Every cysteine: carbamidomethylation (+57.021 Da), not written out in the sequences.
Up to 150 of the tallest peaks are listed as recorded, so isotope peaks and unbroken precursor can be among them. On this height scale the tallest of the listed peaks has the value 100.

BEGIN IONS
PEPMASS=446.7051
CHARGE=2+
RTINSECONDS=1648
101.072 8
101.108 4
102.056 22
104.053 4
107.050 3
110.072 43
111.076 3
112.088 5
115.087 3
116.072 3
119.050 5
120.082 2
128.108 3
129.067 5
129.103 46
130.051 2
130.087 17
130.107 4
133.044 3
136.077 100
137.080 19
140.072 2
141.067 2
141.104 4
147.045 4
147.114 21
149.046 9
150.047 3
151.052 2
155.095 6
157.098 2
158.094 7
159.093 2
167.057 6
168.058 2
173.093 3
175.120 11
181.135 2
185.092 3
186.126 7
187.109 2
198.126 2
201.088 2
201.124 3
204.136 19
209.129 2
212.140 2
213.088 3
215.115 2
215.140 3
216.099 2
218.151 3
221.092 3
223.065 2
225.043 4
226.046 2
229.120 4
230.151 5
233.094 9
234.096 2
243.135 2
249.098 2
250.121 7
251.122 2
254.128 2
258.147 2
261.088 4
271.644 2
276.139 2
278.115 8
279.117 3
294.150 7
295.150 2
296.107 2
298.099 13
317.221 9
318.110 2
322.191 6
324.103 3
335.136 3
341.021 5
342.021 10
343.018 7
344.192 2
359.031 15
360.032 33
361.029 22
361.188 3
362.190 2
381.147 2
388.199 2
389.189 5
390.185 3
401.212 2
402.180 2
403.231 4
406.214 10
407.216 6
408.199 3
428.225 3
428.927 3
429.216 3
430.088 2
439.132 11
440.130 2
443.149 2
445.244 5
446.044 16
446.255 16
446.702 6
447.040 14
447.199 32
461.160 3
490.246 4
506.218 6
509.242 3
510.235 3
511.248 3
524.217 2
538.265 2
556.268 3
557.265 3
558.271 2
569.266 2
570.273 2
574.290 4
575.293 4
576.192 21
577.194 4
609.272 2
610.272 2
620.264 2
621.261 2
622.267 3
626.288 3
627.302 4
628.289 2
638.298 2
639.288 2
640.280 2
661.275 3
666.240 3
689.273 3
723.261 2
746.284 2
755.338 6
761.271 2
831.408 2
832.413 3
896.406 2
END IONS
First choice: HCYDIGK - high, 99%
Molecular formula: C38H57N11O12S
Calculated monoisotopic mass: 891.3909 Da
Precursor error: +5.3 ppm
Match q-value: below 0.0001
Stretches of unproven order: none
Peak annotations: 147.11 y1, 204.14 y2, 317.22 y3, 755.34 y6, 298.10 b2, 461.16 b3, 576.19 b4, 689.27 b5, 129.10 y1-H2O, 130.09 y1-NH3, 186.13 y2-H2O, 187.11 y2-NH3, 443.15 b3-H2O, 439.13 internal CYD, 101.11 K immonium, 110.07 H immonium, 133.04 C(cam) immonium, 136.08 Y immonium, 111.08 H immonium isotope, 130.11 y1-H2O isotope, 137.08 Y immonium isotope, 577.19 b4 isotope

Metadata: Biological source: Bombyx mori. Sample details: material: whole animal; time: egg, freshly laid (white); stage: egg. The protease used was trypsin. For these measurements the instrument was Orbitrap Exploris 480 and fragmentation was done by HCD.